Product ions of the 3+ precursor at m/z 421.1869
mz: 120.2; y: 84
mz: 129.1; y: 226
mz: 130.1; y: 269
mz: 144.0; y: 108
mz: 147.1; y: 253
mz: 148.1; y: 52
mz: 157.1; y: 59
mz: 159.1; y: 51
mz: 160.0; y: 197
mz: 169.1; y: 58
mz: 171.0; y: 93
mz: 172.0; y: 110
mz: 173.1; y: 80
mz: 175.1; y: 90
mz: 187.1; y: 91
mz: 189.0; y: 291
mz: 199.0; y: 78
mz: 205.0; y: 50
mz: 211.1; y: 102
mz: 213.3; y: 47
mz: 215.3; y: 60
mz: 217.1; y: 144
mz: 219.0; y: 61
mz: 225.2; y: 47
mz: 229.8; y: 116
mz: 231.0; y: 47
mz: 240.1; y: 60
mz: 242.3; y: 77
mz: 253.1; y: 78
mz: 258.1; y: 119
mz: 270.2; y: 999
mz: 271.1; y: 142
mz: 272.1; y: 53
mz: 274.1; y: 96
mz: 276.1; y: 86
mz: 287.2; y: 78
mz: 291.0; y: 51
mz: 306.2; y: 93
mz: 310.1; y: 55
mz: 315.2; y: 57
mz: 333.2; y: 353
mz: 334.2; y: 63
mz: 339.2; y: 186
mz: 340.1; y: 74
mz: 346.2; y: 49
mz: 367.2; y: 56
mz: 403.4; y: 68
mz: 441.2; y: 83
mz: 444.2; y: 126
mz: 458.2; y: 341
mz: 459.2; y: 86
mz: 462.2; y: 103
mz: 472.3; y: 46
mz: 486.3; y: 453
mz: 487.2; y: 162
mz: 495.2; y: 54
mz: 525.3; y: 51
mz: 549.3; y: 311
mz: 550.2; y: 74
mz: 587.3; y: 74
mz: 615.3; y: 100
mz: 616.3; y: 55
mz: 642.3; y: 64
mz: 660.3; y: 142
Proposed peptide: RLS[Phospho]FESEGEK
P(correct): 95%
Next best: RLSFES[Phospho]EGEK - 5%
Calculated mass: 1260.5387 Da
Mass error: +0.1 ppm
Bonds covered: 6 of 9
Protein: Voltage-gated inwardly rectifying potassium channel KCNH7 (Kcnh7, Q9ER47)
Observed mass: 1260.539 Da
Residues whose order the peaks leave open: R1-L2, S3-E5
Marked peaks (first sequence):
* 147.1 = y1
* 276.1 = y2
* 333.2 = y3
* 462.2 = y4
* 549.3 = y5
* 270.2 = b2
* 130.1 = y1-17
* 258.1 = y2-18
* 444.2 = y4-18
* 660.3 = y6-18
* 253.1 = b2-17
* 339.2 = b3-98
* 486.3 = b4-98
* 615.3 = b5-98
* 242.3 = a2
* 129.1 = a1 or y1-18
* 120.2 = F immonium
* 487.2 = b4-98 isotope
* 550.2 = y5 isotope

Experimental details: Biological source: Mus musculus. Instrument = Orbitrap Fusion Lumos. Low-resolution MS/MS; allow 0.5 m/z on fragment masses.